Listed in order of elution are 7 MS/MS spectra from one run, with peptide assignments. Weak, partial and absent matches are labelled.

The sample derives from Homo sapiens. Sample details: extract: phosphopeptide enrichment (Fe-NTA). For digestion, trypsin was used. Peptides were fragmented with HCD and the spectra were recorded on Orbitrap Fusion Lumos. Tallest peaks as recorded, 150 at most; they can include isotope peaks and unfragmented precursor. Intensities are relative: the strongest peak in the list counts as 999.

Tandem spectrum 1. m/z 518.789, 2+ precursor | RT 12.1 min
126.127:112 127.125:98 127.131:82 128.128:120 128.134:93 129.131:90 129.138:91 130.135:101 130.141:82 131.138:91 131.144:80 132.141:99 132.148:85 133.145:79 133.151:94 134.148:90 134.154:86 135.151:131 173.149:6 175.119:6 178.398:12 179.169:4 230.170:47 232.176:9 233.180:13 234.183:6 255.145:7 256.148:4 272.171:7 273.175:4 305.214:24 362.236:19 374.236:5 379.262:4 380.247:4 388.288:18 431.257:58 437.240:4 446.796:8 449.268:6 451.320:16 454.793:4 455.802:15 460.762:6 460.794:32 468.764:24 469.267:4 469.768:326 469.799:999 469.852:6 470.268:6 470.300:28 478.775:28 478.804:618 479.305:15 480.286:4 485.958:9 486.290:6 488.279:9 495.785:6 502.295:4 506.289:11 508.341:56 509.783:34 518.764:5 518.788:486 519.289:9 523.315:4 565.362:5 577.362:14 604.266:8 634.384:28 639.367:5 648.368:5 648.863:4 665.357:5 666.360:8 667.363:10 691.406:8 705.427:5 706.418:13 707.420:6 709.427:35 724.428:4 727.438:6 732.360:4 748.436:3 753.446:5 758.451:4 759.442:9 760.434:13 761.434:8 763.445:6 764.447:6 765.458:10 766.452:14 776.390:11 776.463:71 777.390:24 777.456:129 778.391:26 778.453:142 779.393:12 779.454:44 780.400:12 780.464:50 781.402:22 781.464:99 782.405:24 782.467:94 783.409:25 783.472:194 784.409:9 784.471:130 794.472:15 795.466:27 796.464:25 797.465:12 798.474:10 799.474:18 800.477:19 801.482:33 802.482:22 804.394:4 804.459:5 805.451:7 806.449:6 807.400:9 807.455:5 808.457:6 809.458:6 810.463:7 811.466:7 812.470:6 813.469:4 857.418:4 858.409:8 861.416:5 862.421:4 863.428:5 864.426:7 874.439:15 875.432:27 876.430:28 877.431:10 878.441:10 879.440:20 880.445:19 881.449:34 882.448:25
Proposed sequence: [Acetyl]-SGREGGK[TMTpro], probability 0.25; something unlisted, probability 0.75
Peaks accounted for: y1 (451.320), y2 (508.341), y3 (565.362), p-H2O^2+ (509.783), p^2+ (518.788), whole tag (305.214), reporter (126.127), reporter (127.125), reporter (127.131), reporter (128.128), reporter (128.134), reporter (129.131), reporter (129.138), reporter (130.135), reporter (130.141), reporter (131.138), reporter (131.144), reporter (132.141), reporter (132.148), reporter (133.145), reporter (133.151), reporter (134.148), reporter (134.154), reporter (135.151), p^2+ 13C (519.289)

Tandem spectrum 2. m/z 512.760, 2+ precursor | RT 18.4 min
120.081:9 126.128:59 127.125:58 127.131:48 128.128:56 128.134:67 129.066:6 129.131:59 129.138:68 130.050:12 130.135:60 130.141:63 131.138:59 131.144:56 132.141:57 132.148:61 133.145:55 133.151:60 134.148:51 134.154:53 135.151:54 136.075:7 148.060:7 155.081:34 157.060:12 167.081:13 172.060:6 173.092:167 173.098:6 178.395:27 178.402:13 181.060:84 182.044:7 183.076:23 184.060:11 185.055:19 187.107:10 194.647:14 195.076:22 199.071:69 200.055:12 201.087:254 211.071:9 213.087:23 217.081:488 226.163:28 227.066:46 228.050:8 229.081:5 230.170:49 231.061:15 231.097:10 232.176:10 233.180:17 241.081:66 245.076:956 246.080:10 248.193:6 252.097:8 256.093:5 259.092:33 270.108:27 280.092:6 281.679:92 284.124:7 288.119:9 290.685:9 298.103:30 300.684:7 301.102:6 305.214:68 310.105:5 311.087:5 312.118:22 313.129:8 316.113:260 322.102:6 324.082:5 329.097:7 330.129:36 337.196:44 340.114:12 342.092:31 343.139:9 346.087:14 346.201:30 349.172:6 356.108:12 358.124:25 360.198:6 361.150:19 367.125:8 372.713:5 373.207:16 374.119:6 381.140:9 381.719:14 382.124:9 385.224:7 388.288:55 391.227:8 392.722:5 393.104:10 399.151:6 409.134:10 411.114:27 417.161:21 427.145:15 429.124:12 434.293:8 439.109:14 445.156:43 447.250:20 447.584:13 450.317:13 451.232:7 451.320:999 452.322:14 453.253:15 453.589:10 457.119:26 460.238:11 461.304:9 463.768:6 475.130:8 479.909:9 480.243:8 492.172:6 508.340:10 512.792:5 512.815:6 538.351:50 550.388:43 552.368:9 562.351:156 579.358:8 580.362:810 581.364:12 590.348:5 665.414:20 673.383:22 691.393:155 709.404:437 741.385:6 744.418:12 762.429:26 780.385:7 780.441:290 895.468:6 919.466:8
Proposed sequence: unassigned

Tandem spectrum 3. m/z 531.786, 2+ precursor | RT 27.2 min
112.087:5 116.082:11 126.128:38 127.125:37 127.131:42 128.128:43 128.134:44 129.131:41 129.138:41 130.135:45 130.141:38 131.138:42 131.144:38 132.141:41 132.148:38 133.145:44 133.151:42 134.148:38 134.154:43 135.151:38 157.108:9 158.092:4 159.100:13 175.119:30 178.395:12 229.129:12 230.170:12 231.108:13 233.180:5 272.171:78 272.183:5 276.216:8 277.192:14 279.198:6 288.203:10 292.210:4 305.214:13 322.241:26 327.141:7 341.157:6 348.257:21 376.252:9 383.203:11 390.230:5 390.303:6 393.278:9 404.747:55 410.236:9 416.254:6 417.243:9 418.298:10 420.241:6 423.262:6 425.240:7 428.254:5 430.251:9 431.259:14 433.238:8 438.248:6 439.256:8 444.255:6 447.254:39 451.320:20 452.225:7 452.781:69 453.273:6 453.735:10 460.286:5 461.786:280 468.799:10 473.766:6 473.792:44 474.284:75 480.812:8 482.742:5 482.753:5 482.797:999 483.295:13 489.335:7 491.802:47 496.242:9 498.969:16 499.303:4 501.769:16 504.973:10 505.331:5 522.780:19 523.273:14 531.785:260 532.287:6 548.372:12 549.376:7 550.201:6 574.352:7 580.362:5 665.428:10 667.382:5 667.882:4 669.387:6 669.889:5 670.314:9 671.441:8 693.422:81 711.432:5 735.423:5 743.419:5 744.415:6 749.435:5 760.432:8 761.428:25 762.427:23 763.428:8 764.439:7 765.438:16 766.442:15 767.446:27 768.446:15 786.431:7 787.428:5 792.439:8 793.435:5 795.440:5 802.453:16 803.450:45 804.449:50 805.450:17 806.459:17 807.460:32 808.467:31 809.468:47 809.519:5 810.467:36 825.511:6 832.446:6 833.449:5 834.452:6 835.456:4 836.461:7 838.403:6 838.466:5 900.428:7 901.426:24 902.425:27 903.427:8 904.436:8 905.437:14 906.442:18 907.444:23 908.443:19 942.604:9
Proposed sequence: no reliable match

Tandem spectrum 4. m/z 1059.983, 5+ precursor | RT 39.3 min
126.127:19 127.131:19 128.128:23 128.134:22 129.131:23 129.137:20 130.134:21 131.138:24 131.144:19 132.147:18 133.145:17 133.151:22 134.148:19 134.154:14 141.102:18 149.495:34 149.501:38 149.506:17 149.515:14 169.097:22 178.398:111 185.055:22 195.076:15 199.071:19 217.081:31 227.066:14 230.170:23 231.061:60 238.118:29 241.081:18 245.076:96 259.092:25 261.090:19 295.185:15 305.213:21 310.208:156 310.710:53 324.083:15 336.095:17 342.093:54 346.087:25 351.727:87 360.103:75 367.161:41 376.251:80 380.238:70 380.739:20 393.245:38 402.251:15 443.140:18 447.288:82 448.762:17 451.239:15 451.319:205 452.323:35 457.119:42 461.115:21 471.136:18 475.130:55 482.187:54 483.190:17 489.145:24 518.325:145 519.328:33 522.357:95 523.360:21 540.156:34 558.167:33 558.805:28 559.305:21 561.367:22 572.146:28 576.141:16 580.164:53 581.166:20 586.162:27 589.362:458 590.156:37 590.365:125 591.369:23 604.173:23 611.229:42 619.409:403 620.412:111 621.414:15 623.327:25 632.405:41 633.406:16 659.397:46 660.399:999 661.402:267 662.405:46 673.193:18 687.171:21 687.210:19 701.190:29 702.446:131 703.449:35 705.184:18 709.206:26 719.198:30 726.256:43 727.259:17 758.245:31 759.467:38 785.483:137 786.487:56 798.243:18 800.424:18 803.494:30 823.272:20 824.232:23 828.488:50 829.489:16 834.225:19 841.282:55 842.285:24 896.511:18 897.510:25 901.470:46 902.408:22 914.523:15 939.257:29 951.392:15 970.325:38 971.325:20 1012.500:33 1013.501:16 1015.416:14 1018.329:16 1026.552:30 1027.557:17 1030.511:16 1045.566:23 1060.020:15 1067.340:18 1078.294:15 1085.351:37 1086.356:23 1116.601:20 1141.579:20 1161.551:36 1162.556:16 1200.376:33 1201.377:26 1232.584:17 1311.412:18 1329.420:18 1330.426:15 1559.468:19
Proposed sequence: no peptide assigned

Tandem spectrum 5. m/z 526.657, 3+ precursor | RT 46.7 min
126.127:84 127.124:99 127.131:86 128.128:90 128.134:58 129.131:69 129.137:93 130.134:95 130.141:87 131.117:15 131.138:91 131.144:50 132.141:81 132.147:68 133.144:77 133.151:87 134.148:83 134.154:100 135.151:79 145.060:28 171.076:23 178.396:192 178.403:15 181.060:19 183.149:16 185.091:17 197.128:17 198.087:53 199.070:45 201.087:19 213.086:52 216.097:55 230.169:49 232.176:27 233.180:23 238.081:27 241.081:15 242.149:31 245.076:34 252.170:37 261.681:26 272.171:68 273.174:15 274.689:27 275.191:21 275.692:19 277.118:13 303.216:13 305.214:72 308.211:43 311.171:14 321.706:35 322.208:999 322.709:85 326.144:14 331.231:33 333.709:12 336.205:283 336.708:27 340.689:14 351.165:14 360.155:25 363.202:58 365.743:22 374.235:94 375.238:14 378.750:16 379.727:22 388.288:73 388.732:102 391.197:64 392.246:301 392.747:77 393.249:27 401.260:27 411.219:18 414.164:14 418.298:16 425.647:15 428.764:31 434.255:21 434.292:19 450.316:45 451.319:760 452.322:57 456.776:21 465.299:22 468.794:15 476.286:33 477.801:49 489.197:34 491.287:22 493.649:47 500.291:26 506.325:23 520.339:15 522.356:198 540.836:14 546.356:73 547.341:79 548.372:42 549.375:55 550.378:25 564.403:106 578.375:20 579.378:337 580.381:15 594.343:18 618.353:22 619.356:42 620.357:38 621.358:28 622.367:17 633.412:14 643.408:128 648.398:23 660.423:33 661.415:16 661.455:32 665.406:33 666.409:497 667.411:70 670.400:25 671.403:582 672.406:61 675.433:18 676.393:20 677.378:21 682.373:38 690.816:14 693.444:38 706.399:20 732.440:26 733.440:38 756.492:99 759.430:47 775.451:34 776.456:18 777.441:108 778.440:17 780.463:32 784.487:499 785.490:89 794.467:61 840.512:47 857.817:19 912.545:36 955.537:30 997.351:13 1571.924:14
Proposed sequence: no peptide assigned

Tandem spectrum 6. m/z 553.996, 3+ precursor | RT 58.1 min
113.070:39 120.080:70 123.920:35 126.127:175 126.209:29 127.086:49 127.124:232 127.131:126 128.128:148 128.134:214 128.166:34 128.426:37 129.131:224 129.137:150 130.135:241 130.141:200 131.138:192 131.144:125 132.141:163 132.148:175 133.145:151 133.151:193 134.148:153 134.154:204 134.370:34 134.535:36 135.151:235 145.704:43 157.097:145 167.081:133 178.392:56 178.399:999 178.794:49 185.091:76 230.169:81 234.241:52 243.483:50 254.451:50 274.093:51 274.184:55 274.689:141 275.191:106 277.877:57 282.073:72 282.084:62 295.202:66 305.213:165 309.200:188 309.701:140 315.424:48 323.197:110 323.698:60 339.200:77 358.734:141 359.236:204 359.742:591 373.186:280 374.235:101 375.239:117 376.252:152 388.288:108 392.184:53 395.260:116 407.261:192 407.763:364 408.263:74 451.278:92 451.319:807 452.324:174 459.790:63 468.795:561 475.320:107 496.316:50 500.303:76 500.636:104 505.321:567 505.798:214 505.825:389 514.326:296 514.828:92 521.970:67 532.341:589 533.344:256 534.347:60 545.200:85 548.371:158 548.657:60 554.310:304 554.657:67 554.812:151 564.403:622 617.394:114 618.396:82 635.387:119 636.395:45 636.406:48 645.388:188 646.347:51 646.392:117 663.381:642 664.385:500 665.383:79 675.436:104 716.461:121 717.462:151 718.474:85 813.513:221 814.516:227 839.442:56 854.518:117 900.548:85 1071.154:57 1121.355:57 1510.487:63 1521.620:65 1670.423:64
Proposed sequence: no peptide assigned

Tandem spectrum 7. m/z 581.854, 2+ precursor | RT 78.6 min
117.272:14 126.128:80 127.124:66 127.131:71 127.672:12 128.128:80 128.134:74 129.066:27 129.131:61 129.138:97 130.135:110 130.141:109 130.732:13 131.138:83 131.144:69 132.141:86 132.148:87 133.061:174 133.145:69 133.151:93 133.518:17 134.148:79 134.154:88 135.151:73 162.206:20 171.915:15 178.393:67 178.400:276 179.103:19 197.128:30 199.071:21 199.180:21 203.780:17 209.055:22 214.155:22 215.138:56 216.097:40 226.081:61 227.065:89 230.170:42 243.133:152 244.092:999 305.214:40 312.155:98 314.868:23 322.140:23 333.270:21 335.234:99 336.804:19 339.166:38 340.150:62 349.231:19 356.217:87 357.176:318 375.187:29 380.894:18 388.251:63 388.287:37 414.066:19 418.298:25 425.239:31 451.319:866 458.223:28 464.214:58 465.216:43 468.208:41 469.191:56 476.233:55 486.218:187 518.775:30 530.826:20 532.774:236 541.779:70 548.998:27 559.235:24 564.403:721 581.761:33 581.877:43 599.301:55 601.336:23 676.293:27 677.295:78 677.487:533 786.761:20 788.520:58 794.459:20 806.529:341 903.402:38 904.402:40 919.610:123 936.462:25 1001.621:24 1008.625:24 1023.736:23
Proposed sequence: [Acetyl]-ADSGLLLK[TMTpro], probability 0.35; something unlisted, probability 0.65
Peaks accounted for: y1 (451.319), y2 (564.403), y3 (677.487), b5 (486.218), b6 (599.301), b5-H2O (468.208), a5 (458.223), whole tag (305.214), reporter (126.128), reporter (127.124), reporter (127.131), reporter (128.128), reporter (128.134), reporter (129.131), reporter (129.138), reporter (130.135), reporter (130.141), reporter (131.138), reporter (131.144), reporter (132.141), reporter (132.148), reporter (133.145), reporter (133.151), reporter (134.148), reporter (134.154), reporter (135.151)